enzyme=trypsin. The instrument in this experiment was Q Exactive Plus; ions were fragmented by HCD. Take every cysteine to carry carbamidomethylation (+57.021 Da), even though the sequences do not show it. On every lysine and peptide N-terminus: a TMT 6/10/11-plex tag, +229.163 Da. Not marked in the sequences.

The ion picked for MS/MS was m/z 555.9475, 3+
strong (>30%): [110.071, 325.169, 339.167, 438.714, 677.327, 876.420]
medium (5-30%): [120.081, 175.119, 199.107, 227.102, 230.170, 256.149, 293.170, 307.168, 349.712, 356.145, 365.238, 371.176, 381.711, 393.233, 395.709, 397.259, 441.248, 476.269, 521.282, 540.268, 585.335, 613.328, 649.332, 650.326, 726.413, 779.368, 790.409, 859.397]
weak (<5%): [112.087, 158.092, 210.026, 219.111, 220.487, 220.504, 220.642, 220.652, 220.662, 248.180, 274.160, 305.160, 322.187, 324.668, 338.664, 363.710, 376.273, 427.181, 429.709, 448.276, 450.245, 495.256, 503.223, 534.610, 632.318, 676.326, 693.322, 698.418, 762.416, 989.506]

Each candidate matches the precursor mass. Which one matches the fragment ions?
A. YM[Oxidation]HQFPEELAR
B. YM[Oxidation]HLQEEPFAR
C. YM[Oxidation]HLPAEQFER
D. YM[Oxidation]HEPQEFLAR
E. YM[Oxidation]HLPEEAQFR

E

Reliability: very strong, 99%
Annotation: {"876.420": "y7", "339.167": "b3(2+)", "677.327": "b3", "438.714": "y7(2+)", "110.071": "imm. H", "650.326": "y5", "613.328": "b3-CH4SO", "540.268": "b2", "779.368": "y6", "521.282": "y4", "227.102": "int. PE", "175.119": "y1", "199.107": "int. PE-CO", "649.332": "a3", "476.269": "b2-CH4SO", "393.233": "b1", "356.145": "int. PEE", "790.409": "b4", "230.170": "intact tag", "120.081": "imm. F", "726.413": "b4-CH4SO", "395.709": "b4(2+)", "365.238": "a1", "859.397": "y7-NH3", "429.709": "y7-H2O(2+)", "762.416": "a4", "450.245": "y3", "427.181": "int. PEEA", "158.092": "y1-NH3", "989.506": "y8", "305.160": "y2-NH3", "495.256": "y8(2+)", "534.610": "precursor-CH4SO(3+)", "322.187": "y2", "632.318": "y5-H2O", "112.087": "imm. R-NH3"}